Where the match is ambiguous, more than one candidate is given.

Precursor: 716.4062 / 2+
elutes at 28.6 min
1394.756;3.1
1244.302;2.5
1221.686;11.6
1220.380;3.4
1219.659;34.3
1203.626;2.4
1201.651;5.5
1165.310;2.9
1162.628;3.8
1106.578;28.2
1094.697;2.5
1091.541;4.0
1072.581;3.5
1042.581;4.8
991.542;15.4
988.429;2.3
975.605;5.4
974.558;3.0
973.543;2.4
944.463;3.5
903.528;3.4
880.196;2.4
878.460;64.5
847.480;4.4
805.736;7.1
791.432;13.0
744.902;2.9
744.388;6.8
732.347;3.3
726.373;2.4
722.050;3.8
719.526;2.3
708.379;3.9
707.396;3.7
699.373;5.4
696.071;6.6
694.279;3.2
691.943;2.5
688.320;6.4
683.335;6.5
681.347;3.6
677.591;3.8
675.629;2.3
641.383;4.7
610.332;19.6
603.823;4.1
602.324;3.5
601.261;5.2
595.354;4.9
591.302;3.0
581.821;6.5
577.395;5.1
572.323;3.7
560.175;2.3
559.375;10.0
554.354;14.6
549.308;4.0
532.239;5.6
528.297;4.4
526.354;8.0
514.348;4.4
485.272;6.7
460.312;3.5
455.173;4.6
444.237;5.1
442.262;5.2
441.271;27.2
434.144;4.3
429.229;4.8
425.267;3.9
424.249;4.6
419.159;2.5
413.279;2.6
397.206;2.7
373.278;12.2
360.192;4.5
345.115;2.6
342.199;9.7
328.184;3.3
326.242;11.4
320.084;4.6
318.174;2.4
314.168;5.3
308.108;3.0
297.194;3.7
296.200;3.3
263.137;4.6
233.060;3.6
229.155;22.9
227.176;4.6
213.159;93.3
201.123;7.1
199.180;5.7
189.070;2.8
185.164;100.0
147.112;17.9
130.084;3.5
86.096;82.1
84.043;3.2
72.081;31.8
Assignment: LVLDLSCEVSLLK
Certainty: 0.99
Other candidates: none found
Mods: none
Theoretical neutral mass: 1430.8055 Da
Precursor error: -5.3 ppm
Protein's organism: Equus caballus
Precursor neutral mass: 1430.798 Da
Matched peaks:
ion	m/z
a2	185.164
b2	213.159
imm. L/I	86.096
y8	878.460
y11	1219.659
imm. V	72.081
y10	1106.578
b4	441.271
y11^2	610.332
y1	147.112
y9	991.542
b5	554.354
y7	791.432
y3	373.278
b3	326.242
y5	559.375
int(LDL)	342.199
a5	526.354
int(LS)	201.123
b7	744.388
int(LL-28)	199.180
y11-18	1201.651
int(LDLS)	429.229
b6	641.383
int(LL)	227.176
precursor-18^2	707.396
int(CE)	233.060
y1-17	130.084
y4	460.312
int(VLD)	328.184
imm. E-18	84.043
int(DLSC)	419.159
b7-18	726.373
y9-18	973.543

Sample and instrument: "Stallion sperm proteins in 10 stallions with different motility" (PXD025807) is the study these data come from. Sampled organism(s): Equus caballus. Peptides were generated by digestion with trypsin. Fragmentation was carried out by CID.